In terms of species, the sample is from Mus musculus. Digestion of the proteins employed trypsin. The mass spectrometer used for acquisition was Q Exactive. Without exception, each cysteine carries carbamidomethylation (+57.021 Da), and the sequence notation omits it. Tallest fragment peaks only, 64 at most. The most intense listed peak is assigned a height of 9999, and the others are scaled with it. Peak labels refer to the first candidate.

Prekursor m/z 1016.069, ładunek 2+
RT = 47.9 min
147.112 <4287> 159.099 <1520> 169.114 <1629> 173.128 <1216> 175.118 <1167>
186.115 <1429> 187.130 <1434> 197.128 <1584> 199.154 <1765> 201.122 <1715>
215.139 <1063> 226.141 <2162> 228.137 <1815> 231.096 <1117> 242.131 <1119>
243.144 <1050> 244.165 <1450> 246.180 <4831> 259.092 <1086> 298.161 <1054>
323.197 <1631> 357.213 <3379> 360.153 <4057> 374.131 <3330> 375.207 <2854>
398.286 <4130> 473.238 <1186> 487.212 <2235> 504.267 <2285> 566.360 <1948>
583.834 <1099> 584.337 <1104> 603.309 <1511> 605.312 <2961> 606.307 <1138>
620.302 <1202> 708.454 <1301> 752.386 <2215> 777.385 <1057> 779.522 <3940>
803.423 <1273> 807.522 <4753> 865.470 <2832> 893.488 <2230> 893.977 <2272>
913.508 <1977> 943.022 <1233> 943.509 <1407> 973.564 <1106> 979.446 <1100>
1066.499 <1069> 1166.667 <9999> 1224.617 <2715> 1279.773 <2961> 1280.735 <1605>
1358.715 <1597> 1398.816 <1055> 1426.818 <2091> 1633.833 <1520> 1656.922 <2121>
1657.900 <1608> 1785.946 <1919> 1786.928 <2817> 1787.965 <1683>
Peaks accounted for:
ion	m/z
y1 +K	147.112
y2 +V	246.180
y4 +EE	504.267
y5 +T	605.312
y6 +F	752.386
y7 +I	865.470
y10 +PFD	1224.617
y14	1633.833
b3 +LKR	398.286
b6 +PVN	708.454
b7 +V	807.522
b10 +PFD	1166.667
b10^2	583.834
b11 +I	1279.773
b12 +F	1426.818
b14 +TE	1656.922
b15 +E	1785.946
b15^2	893.488
b16^2 +V	943.022
y3-H2O	357.213
a7	779.522
internal-PV	197.128
internal-TE	231.096
internal-EE	259.092
internal-PFD	360.153
internal-PFDI	473.238
b10^2+i	584.337
Possible identities:
- LKRPVNVPFDIFTEEVK | very high
Modified residues: none | Molecular formula: C95H151N23O26 | Calculated mass: 2030.1201 Da | Explained intensity: 56% | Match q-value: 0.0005 | From protein: Potassium voltage-gated channel subfamily A member 4 (Kcna4, Q61423) | Taxon: Mus musculus